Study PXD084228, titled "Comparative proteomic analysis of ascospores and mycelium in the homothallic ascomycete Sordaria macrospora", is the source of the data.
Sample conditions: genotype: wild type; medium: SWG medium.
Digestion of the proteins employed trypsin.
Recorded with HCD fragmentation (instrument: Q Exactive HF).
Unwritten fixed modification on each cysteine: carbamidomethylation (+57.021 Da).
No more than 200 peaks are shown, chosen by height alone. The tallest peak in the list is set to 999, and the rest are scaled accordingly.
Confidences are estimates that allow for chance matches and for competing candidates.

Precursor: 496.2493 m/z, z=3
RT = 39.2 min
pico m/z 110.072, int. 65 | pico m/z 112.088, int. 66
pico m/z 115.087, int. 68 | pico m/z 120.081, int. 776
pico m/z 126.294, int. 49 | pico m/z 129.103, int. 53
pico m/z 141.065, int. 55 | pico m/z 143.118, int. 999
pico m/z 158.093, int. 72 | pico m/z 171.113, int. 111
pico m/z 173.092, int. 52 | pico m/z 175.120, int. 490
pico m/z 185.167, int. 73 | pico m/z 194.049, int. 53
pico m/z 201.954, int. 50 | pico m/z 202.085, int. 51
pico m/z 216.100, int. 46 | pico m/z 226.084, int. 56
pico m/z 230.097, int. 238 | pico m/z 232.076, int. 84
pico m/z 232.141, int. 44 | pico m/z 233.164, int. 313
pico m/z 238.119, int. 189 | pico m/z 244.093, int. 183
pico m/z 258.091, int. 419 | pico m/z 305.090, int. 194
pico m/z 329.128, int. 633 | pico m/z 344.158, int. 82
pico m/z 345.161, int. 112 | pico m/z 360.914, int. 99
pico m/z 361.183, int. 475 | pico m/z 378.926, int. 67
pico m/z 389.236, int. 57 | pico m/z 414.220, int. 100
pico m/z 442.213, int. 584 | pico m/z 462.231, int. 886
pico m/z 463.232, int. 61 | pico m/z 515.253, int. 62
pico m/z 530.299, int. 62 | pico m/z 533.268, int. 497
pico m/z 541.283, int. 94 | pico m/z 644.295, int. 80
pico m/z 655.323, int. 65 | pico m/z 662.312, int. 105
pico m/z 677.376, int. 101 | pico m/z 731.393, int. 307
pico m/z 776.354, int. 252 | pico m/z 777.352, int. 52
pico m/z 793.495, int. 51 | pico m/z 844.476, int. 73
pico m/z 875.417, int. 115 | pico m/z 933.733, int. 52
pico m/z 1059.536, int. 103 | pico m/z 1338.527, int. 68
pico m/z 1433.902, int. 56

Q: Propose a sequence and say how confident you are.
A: GLPCALVNEATGER 99%

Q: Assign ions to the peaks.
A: 143.118 is a2, 462.231 is y4, 329.128 is internal PCA, 442.213 is internal LPCA, 533.268 is y5, 175.120 is y1, 361.183 is y3, 258.091 is internal PC, 776.354 is y7, 230.097 is internal PC-CO, 244.093 is internal NE, 875.417 is y8, 345.161 is internal CAL, 171.113 is b2, 662.312 is y6, 1059.536 is y10, 541.283 is internal PCALV, 232.076 is internal CA, 344.158 is y3-NH3, 644.295 is y6-H2O, 158.093 is y1-NH3, 112.088 is R-NH3 immonium, 655.323 is internal PCALVN, 515.253 is y5-H2O, 463.232 is y4 M+1, 226.084 is internal NE-H2O, 173.092 is internal AT, 777.352 is y7 M+1, 216.100 is internal NE-CO

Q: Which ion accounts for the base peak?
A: That's a2 at m/z 143.118, in other words the first 2 residues (GL), charge 1+, minus CO.

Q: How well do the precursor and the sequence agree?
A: Calculated m/z: 496.2488; error: +1.0 ppm.

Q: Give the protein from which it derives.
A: 6-phosphogluconolactonase (SMACR_00174, A0A8S8ZIU3), residues 226 to 239.

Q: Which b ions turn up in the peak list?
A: b2.